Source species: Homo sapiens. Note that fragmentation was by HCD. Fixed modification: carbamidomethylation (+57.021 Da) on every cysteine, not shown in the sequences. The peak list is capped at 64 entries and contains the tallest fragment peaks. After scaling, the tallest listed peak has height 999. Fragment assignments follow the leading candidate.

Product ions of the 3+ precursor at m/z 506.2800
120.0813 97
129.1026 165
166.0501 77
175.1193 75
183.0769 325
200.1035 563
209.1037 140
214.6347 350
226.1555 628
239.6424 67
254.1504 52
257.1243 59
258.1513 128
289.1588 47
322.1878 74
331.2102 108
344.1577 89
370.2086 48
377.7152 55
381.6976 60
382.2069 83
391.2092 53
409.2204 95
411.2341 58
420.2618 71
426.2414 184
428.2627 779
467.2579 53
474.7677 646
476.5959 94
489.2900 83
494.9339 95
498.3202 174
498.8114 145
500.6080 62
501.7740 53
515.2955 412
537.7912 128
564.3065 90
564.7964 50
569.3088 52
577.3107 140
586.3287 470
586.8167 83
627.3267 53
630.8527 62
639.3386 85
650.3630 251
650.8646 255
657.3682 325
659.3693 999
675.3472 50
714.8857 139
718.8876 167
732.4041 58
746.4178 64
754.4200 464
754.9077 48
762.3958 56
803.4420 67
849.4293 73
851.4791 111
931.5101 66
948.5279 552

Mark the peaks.
175.12 y1 +R, 331.21 y3 +GV, 428.26 y4 +P, 214.63 y4^2, 515.30 y5 +S, 258.15 y5^2, 586.33 y6 +A, 657.37 y7 +A, 754.42 y8 +P, 377.72 y8^2, 851.48 y9 +P, 426.24 y9^2, 948.53 y10 +P, 474.77 y10^2, 630.85 y13^2 +SPK, 659.37 y14^2 +G, 200.10 b2 +AQ, 257.12 b3 +G, 344.16 b4 +S, 569.31 b6 +PK, 382.21 b8^2 +PP, 931.51 b10 +PA, 501.77 b11^2 +A, 411.23 y4-NH3, 650.36 y14-H2O^2, 714.89 y15-NH3^2, 183.08 b2-NH3, 500.61 p-NH3^3, 226.16 internal-PK, 254.15 internal-PGV, 370.21 internal-GSPK, 420.26 internal-PKPP, 650.86 y14-H2O^2 isotope

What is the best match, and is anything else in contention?
AQGSPKPPPAASPGVR (0.99)

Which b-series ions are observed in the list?
b2, b3, b4, b6, b8, b10 and b11.

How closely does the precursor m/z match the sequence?
With a calculated m/z of 506.2792, the error comes to +1.6 ppm.

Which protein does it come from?
Transcription factor EB (TFEB, P19484), residues 111 to 126.